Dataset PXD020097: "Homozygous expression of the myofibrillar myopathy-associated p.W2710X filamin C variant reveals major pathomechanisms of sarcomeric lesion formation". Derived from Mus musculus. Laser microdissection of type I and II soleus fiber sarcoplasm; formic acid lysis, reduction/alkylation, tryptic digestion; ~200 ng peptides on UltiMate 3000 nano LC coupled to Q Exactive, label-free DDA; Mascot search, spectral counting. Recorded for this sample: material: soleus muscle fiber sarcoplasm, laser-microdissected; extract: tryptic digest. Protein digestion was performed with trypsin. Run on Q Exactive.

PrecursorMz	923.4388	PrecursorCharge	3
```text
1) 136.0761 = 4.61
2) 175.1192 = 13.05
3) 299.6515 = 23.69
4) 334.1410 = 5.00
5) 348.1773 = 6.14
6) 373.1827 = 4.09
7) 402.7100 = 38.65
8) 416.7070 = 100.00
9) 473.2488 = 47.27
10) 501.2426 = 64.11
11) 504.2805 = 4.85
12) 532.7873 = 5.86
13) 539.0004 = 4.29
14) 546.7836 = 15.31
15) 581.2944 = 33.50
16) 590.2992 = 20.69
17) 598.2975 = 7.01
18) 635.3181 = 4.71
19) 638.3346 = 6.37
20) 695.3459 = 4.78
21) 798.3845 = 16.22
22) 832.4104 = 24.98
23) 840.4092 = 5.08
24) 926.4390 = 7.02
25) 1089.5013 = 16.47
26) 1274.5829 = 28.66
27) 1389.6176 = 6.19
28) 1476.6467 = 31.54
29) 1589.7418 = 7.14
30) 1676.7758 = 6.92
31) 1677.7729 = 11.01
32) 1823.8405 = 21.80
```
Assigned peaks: b7++ (416.7070), b4 (501.2426), b8++ (473.2488), b10-H2O++ (581.2944), y12 (1476.6467), y10 (1274.5829), b7 (832.4104), b5++ (299.6515), y15 (1823.8405), b10++ (590.2992), y8 (1089.5013), y6 (798.3845), b9++ (546.7836), y1 (175.1192), y14 iso1 (1677.7729), y13 (1589.7418), y7 (926.4390), b5 (598.2975), y14 (1676.7758), b11-NH3++ (638.3346), y11 (1389.6176), b6++ (348.1773), b15++ (840.4092), y4 (504.2805), b6 (695.3459), y5 (635.3181), imm. Y (136.0761), y3-H2O (373.1827)
Interpretation: [Carbamidomethyl]-RSEAPPHIFSISDNAYQYMLTDR
Confidence: medium, 70%
Competing matches: something unlisted (very low, 30%)